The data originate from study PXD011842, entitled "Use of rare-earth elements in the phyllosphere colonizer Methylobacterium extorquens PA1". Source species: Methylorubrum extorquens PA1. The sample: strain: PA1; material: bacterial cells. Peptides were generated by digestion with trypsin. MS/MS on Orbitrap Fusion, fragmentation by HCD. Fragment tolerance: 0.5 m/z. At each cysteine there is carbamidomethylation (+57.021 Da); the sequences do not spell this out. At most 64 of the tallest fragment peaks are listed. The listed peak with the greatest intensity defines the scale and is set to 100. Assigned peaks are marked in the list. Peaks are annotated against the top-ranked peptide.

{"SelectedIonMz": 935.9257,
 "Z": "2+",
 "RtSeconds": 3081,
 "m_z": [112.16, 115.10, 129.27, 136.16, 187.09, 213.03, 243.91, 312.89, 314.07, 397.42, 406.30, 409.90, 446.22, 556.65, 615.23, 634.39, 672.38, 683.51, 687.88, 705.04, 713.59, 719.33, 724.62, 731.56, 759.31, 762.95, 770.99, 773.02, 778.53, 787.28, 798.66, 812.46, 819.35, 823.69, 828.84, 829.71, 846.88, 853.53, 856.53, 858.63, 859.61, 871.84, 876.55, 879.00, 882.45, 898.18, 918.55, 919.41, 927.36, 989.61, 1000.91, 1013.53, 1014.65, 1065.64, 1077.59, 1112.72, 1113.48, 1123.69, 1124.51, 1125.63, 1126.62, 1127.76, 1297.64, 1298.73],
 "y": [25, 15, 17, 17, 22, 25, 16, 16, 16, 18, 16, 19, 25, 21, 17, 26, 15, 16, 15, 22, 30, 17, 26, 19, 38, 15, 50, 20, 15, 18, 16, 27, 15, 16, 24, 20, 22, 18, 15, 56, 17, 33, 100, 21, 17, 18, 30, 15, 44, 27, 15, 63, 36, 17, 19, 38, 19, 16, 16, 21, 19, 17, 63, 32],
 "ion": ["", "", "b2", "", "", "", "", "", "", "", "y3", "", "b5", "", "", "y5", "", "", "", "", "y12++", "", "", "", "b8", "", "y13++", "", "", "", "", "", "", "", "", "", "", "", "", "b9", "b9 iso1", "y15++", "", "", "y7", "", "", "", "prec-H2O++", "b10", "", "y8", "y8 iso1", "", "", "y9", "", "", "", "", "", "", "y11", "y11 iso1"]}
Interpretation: GASDDKGQVMTFVEACR
Confidence: 99%
Close rivals: n/a
PTMs: only the fixed ones
Precursor error: +1.0 ppm
Share of listed intensity explained: 40%
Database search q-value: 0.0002